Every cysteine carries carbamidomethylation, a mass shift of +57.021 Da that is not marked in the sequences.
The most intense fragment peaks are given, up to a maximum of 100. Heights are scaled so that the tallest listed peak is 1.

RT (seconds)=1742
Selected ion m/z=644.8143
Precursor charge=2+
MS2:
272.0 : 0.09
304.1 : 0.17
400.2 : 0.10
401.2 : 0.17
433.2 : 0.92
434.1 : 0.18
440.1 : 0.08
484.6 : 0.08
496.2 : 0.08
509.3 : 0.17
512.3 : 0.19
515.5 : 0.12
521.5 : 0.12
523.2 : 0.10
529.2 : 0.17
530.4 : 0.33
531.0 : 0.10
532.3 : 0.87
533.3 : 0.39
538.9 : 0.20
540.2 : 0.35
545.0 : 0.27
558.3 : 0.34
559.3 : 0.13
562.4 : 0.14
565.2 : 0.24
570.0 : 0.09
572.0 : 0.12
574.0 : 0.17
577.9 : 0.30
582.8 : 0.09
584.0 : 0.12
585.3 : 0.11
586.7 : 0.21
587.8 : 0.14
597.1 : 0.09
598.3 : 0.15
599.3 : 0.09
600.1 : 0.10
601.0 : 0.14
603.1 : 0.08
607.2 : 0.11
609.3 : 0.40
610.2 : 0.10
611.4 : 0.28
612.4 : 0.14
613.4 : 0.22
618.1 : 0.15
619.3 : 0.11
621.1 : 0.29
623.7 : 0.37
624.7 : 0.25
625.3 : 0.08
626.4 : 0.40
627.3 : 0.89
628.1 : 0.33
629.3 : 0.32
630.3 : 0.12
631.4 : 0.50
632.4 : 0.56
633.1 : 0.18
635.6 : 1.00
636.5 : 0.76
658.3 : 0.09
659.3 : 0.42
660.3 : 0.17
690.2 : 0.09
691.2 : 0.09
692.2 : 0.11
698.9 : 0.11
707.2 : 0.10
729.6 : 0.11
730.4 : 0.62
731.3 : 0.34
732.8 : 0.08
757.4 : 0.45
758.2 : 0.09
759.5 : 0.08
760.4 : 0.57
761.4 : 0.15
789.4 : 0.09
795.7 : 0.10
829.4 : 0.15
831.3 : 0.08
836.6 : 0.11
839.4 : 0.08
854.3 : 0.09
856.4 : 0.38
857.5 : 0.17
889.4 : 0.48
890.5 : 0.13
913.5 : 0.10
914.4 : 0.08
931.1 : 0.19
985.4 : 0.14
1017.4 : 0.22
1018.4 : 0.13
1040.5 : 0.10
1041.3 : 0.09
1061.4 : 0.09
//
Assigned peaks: 400.2 (b4) | 433.2 (y3) | 434.1 (y3 M+1) | 529.2 (b5) | 532.3 (y4) | 533.3 (y4 M+1) | 609.3 (y10++) | 631.4 (y5) | 635.6 (parent-H2O++) | 658.3 (b6) | 757.4 (b7) | 760.4 (y6) | 761.4 (y6 M+1) | 839.4 (b8-NH3) | 856.4 (b8) | 857.5 (b8 M+1) | 889.4 (y7) | 890.5 (y7 M+1) | 1017.4 (y8) | 1018.4 (y8 M+1)
Candidate: AAEQEEVVEER (confidence 99%)
PTMs: none
Chemical formula: C52H85N15O23
Theoretical neutral mass: 1287.5943 Da
Explained intensity: 33%
Backbone bonds with an ion: 7 of 10
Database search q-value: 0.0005
Neutral mass: 1287.614 Da
Stretches of unproven order: A2-E3, E9-R11

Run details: Conditions of this sample: organism: Azotobacter chroococcum; strain: NCIMB 8003; material: cells. The proteins were cleaved with trypsin. Spectra from Orbitrap Fusion, fragmentation method CID. Expect fragment mass errors of up to 0.5 m/z.